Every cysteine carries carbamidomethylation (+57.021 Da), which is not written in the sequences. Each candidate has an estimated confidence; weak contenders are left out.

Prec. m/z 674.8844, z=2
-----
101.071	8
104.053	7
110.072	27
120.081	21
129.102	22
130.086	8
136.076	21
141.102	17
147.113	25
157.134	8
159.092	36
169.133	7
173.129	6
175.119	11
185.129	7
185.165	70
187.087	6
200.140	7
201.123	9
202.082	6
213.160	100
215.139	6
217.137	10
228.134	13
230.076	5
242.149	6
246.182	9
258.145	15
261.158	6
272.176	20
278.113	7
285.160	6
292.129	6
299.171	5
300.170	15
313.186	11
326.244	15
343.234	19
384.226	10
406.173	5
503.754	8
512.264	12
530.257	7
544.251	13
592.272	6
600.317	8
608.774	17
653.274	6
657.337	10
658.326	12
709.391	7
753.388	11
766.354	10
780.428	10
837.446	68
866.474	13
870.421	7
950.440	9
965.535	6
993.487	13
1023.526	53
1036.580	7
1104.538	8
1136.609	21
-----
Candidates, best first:
- LVIWGANSYVVK, probability 99%
Molecular formula: C65H101N15O16; Theoretical neutral mass: 1347.7551 Da; Mass error: -0.6 ppm; Bond coverage: 7 of 11; Source protein: AB hydrolase-1 domain-containing protein (PSYICH_LOCUS13468, A0A9P0D9W1); Taxon: Psylliodes chrysocephalus; Precursor neutral mass: 1347.754 Da; Stretches of unproven order: L1-V2, N7-V10
Annotated peaks:
129.102 y1-H2O
130.086 y1-NH3
136.076 imm Y
147.113 y1
159.092 imm W
185.165 a2
202.082 internal NS
213.160 b2
246.182 y2
272.176 internal IW-CO
300.170 internal IW
326.244 b3
503.754 y9-NH3²⁺
512.264 y9²⁺
709.391 y6
780.428 y7
837.446 y8
1023.526 y9
1136.609 y10

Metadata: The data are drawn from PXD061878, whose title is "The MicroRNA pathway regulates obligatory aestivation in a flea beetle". The sample comes from Psylliodes chrysocephalus. Sample details: material: whole body, adult females (pool of 4). For digestion, trypsin was used. Recorded with HCD fragmentation (instrument: Q Exactive).